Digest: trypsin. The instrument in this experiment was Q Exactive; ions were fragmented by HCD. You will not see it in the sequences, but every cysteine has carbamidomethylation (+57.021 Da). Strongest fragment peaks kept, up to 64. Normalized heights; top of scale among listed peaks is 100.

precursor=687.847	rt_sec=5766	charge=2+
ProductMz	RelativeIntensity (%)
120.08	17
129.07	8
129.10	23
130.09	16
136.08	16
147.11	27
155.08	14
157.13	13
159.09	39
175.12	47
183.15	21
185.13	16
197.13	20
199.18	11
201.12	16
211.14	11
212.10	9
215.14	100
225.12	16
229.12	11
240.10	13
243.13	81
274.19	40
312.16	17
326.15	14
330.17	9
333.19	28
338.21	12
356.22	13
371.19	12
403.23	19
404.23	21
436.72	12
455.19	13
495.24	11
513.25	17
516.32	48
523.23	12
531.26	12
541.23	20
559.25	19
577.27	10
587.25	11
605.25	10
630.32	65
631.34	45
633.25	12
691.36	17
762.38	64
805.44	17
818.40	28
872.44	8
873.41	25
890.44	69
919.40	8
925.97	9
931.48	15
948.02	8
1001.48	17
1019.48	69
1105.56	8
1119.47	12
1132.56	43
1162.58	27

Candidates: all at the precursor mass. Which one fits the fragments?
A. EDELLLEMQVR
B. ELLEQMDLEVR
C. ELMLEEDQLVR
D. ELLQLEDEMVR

B, ELLEQMDLEVR.

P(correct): 99%
Fragment assignments:
y1: 175.12
internal-DL-CO: 201.12
a2: 215.14
b2-H2O: 225.12
internal-DL: 229.12
b2: 243.13
y2: 274.19
b3-H2O: 338.21
b3: 356.22
internal-LEQ: 371.19
y3: 403.23
y7-H2O++: 436.72
y4: 516.32
y5: 631.34
y6: 762.38
y7-H2O: 872.44
y7-NH3: 873.41
y7: 890.44
y8-H2O: 1001.48
y8: 1019.48
y9: 1132.56